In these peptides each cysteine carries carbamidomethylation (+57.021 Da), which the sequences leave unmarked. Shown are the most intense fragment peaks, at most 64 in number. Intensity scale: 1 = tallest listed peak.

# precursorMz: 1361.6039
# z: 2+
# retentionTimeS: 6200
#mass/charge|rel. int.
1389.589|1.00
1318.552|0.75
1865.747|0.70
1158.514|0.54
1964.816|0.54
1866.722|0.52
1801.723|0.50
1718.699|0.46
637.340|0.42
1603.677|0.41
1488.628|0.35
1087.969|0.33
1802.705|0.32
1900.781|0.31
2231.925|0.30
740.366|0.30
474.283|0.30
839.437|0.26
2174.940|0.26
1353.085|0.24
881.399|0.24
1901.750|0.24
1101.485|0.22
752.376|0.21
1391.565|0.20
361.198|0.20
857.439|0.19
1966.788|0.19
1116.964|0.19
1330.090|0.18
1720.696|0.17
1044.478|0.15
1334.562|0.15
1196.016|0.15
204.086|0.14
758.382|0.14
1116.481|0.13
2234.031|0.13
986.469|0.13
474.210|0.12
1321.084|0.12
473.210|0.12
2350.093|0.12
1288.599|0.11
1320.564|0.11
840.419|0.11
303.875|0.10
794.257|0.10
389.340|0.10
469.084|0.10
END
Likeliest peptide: FGQGTGPIVM(ox)DDVACGGYEDYLWR
Assignment confidence: high, 99%
Monoisotopic mass: 2721.1839 Da
Error: +3.4 ppm
Matched intensity: 67%
Backbone bonds with an ion: 17 of 23
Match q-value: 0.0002
Source protein: Scavenger receptor cysteine-rich domain-containing protein DMBT1 (Dmbt1, Q60997)
Matched peaks: 361.20 -> y2, 473.21 -> b5-H2O, 474.28 -> y3, 637.34 -> y4, 740.37 -> b8-H2O, 752.38 -> y5, 758.38 -> b8, 839.44 -> b9-H2O, 840.42 -> b9-NH3, 857.44 -> b9, 881.40 -> y6, 986.47 -> b10-H2O, 1044.48 -> y7, 1087.97 -> y18^2+, 1101.49 -> y8, 1116.48 -> y19^2+, 1158.51 -> y9, 1318.55 -> y10, 1353.09 -> p-NH3^2+, 1389.59 -> y11, 1488.63 -> y12, 1603.68 -> y13, 1718.70 -> y14, 1865.75 -> y15, 1964.82 -> y16, 2174.94 -> y18, 2231.93 -> b21-NH3

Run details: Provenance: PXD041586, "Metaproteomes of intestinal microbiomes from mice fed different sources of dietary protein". Sample details: strain: C57BL/6J; material: feces; treatment: 20% casein protein diet. The peptides result from digestion with trypsin. These are HCD spectra acquired on Q Exactive HF.